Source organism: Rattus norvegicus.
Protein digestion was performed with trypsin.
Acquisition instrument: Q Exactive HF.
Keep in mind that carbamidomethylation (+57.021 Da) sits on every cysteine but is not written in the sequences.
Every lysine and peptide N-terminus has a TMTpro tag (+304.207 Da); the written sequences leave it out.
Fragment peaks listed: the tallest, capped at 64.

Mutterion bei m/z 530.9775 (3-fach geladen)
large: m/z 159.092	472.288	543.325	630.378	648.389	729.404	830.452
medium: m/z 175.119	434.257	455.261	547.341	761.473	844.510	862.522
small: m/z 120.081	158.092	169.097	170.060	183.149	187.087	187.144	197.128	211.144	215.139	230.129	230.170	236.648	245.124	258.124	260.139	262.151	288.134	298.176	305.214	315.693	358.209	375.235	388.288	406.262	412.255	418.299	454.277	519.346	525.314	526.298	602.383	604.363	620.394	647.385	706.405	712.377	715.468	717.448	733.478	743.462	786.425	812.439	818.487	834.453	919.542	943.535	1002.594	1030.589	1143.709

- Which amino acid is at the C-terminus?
  R (arginine).

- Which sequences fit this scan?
  1. ELTITWAPLSR (almost certain, 99%)

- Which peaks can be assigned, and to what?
  158.092 y1-NH3
159.092 immonium W
169.097 int(AP)
175.119 y1
183.149 int(PL-CO)
187.144 int(LT-CO)
197.128 int(LT-H2O)
211.144 int(PL)
215.139 int(LT)
230.129 int(WA-CO)
236.648 y4 2+
245.124 y2-NH3
258.124 int(WA)
260.139 int(TW-CO)
262.151 y2
288.134 int(TW)
298.176 int(PLS)
305.214 cleaved tag
358.209 y3-NH3
375.235 y3
406.262 a1
434.257 b1
454.277 y4-H2O
455.261 y4-NH3
472.288 y4
519.346 a2
525.314 y5-H2O
526.298 y5-NH3
543.325 y5
547.341 b2
620.394 a3
630.378 b3-H2O
648.389 b3
712.377 y6-NH3
729.404 y6
733.478 a4
743.462 b4-H2O
761.473 b4
812.439 y7-H2O
830.452 y7
844.510 b5-H2O
862.522 b5
943.535 y8
1030.589 b6-H2O